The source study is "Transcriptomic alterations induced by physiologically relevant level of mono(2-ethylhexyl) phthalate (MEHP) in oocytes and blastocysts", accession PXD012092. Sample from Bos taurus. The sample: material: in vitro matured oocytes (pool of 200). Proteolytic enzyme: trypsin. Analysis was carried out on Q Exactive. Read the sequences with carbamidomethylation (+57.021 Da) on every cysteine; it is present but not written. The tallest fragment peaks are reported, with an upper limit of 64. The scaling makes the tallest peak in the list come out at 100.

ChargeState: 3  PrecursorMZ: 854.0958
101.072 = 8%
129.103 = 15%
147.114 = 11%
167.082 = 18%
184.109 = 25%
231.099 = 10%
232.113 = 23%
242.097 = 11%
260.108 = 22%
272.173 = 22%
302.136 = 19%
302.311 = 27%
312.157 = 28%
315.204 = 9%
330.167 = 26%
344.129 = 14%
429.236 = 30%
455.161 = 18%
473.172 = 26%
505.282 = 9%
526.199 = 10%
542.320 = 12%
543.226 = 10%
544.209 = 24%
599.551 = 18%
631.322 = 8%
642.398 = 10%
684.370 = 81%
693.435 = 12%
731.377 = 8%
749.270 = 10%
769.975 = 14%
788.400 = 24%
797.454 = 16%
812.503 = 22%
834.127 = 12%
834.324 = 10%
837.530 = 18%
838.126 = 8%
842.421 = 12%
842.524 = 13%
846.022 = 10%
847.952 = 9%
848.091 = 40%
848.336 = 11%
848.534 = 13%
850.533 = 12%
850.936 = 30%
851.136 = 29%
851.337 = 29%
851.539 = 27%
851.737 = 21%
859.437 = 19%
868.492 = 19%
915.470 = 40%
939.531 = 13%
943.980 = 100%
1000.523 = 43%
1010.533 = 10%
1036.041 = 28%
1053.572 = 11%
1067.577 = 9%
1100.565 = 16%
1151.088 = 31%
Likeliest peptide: QMTEALGPSTIRDMAVAGPEMQVK
Posterior probability: 0.90
Next best: none
Modified residues: none; Theoretical neutral mass: 2559.2495 Da; Error: +6.3 ppm; Matched intensity: 43%; Backbone bonds with an ion: 11 of 23; Species: Bos taurus
Fragment annotation: 101.072: a1, 129.103: y1-H2O, 147.114: y1, 231.099: TE internal, 232.113: a2, 242.097: b2-H2O, 260.108: b2, 302.136: TEA internal, 344.129: b3-NH3, 473.172: b4-NH3, 505.282: y4, 543.226: b5-H2O, 544.209: b5-NH3, 731.377: y6, 788.400: y7, 848.091: p-H2O+++, 859.437: y8, 915.470: y17++, 943.980: y18++, 1000.523: y19++, 1036.041: y20++, 1100.565: y21++, 1151.088: y22++